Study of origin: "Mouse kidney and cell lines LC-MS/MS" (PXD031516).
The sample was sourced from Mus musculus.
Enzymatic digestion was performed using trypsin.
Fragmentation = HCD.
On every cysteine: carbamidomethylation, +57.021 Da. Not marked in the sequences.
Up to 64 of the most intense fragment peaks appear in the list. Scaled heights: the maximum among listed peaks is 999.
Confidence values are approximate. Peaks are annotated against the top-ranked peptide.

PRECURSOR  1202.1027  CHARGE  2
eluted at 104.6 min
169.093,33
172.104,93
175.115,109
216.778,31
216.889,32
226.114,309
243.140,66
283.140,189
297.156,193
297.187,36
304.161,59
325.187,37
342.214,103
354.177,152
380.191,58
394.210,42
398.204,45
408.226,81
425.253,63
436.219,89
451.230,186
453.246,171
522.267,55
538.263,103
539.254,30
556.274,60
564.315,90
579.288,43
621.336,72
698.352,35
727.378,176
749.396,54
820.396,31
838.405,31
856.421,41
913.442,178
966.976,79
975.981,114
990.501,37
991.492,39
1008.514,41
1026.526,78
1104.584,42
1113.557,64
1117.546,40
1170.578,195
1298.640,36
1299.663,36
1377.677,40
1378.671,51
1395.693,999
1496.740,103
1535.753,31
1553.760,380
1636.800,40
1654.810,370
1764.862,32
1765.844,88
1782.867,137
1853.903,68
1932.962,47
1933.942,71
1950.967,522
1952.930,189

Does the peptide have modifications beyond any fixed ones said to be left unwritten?
None to report.

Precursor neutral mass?
A neutral mass of 2402.191 Da follows from (m/z − 1.00728) × 2.

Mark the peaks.
283.140,internal GPQ
297.156,internal QPA
304.161,y2+
325.187,b4+
354.177,internal AGPQ
380.191,internal GPQP
394.210,internal PQPA
398.204,internal PAQT
425.253,a5+
436.219,b5-NH3+
451.230,y3+
453.246,b5+
522.267,internal PQPAQ
556.274,internal PAQTGT
564.315,y4+
621.336,b7+
698.352,y12++
727.378,y5+
749.396,b8+
838.405,y6-H2O+
856.421,y6+
913.442,y7+
966.976,y18-H2O++
975.981,y18++
990.501,b11-H2O+
991.492,b11-NH3+
1008.514,b11+
1026.526,y8+
1113.557,y9+
1170.578,y10+
1298.640,y11+
1377.677,b15+
1378.671,y12-NH3+
1395.693,y12+
1496.740,y13+
1535.753,y14-H2O+
1553.760,y14+
1636.800,y15-H2O+
1654.810,y15+
1764.862,y16-H2O+
1765.844,y16-NH3+
1782.867,y16+
1853.903,y17+
1932.962,y18-H2O+
1933.942,y18-NH3+
1950.967,y18+

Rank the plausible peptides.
{"VAGPQPAQTGTPQGSLGEYLFER": 0.99}

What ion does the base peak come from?
The ion y12+ accounts for m/z 1395.693: the last 12 residues (PQGSLGEYLFER), charge 1+.

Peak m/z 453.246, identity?
You are looking at b5+ at m/z 453.246, which corresponds to the first 5 residues (VAGPQ), charge 1+.

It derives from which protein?
Ferritin (Ftl2, Q3ULW5), residues 155 to 177.